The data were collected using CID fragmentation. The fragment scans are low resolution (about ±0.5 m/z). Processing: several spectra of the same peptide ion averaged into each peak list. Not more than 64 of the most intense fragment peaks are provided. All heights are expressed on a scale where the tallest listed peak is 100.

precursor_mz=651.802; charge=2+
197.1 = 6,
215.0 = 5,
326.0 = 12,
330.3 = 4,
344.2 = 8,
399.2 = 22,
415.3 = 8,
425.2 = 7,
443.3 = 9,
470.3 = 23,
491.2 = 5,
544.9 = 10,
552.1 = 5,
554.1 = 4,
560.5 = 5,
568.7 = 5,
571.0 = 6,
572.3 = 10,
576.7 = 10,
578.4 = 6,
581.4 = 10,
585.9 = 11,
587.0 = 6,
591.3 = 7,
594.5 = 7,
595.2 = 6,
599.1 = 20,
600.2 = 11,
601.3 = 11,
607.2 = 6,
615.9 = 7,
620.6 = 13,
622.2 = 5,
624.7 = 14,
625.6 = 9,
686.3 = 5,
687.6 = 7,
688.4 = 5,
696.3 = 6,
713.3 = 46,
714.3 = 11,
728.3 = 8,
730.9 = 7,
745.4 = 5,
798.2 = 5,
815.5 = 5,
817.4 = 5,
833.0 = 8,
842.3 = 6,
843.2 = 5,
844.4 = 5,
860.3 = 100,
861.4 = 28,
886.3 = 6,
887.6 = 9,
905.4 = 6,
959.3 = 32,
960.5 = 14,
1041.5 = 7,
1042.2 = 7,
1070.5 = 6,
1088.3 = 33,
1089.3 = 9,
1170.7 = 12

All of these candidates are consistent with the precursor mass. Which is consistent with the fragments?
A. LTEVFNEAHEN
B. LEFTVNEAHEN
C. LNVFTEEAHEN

Final answer: A, LTEVFNEAHEN. The matched b and y ions number 16 for A, 10 for B and 10 for C.

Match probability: 99%
Annotation: y3 at 399.2, y4 at 470.3, y5 at 599.1, y6 at 713.3, y7 at 860.3, y8 at 959.3, y9 at 1088.3, y9^2+ at 544.9, b2 at 215.0, b3 at 344.2, b4 at 443.3, b9 at 1041.5, b10 at 1170.7, b10^2+ at 585.9, y6-NH3 at 696.3, y7-H2O at 842.3, y9-H2O at 1070.5, b2-H2O at 197.1, b3-H2O at 326.0, b4-H2O at 425.2, b5-H2O at 572.3, b6-H2O at 686.3, b7-H2O at 815.5, b8-H2O at 886.3, a4 at 415.3, y6 isotope at 714.3, y7 isotope at 861.4, y9 isotope at 1089.3